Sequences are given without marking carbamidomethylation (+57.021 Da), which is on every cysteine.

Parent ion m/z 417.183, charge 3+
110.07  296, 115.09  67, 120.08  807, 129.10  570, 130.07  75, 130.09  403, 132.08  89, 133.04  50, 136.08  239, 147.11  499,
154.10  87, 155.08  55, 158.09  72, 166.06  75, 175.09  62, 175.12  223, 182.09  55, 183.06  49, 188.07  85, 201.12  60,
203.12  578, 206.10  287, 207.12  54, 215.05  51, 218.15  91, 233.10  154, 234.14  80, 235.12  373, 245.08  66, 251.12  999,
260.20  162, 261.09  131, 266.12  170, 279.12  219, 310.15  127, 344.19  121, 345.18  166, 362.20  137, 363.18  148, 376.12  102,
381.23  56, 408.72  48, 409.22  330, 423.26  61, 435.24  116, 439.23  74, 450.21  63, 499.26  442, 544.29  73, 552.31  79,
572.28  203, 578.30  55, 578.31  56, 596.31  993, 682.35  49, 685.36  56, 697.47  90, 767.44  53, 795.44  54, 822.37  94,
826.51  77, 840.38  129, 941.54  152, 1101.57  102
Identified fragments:
mz,ion
147.11,y(1)
234.14,y(2)
362.20,y(3)
499.26,y(4)
596.31,y(5)
840.38,y(7)
279.12,b(2)
129.10,y(1)-18
130.09,y(1)-17
344.19,y(3)-18
345.18,y(3)-17
578.31,y(5)-18
822.37,y(7)-18
251.12,a(2)
207.12,int(PH-28)
233.10,int(ME-28)
235.12,int(PH)
245.08,int(ED)
261.09,int(ME)
266.12,int(HQ)
363.18,int(PHQ)
376.12,int(MED)
450.21,int(PHQS)
110.07,Imm-H
120.08,Imm-F
Shortlist:
1. MFMEDPHQSK [99%]
Chemical formula: C53H80N14O17S2
Share of listed intensity explained: 62%
Bonds covered: 7 of 9
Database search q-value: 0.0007
Neutral mass: 1248.527 Da

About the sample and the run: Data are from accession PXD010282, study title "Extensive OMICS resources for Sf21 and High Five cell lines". Species in the dataset: Spodoptera frugiperda and Trichoplusia ni. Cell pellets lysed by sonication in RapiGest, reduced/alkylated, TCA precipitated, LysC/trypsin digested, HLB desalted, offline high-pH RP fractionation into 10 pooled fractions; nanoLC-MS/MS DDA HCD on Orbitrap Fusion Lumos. Experimental condition: strain: Sf21; material: cells; extract: tryptic peptides, high pH reversed-phase prefractionated; method: MaxQuant Andromeda peak list, HCD FTMS. Proteins were cut into peptides with trypsin. Peaks come from MaxQuant's processed lists, in which most multiply charged fragments are given as 1+.